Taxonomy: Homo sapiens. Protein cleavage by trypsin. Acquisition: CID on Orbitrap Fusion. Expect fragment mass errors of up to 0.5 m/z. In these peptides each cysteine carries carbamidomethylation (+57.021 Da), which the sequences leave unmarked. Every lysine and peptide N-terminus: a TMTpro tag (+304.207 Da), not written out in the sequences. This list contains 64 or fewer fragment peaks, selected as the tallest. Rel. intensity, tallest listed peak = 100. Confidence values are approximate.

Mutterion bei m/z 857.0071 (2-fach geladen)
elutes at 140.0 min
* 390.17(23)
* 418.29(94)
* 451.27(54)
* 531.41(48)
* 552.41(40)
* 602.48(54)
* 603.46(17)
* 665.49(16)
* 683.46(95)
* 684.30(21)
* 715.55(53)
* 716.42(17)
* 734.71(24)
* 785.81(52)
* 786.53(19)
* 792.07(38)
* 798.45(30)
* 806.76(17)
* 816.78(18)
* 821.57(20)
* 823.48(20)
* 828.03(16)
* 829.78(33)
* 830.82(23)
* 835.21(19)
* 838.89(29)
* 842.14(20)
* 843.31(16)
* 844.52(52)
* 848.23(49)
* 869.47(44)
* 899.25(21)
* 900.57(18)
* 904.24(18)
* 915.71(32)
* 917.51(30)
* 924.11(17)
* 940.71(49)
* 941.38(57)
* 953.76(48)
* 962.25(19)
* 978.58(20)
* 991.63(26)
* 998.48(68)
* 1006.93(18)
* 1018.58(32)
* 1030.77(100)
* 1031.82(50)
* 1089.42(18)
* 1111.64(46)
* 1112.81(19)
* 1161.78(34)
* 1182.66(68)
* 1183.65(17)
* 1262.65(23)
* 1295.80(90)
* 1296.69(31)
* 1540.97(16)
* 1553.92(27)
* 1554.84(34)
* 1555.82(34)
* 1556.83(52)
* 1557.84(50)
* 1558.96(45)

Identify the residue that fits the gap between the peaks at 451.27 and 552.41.
Gap 101.14: threonine (T), residue mass 101.05.

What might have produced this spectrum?
ILALEADMTK
P(correct): 0.99

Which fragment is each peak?
b1 at 418.29, y1 at 451.27, b2 at 531.41, y2 at 552.41, b3 at 602.48, b3 iso1 at 603.46, y3-H2O at 665.49, y3 at 683.46, y3 iso1 at 684.30, b4 at 715.55, b4 iso1 at 716.42, y4 at 798.45, b5 at 844.52, p-H2O 2+ at 848.23, y5 at 869.47, b6 at 915.71, y6 at 998.48, b7 at 1030.77, b7 iso1 at 1031.82, y7 at 1111.64, y7 iso1 at 1112.81, b8 at 1161.78, y8 at 1182.66, y8 iso1 at 1183.65, b9 at 1262.65, y9 at 1295.80, y9 iso1 at 1296.69

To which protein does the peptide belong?
Angiomotin-like protein 1 (AMOTL1, Q8IY63), residues 677 to 686 (other genes whose proteins hold it: 2).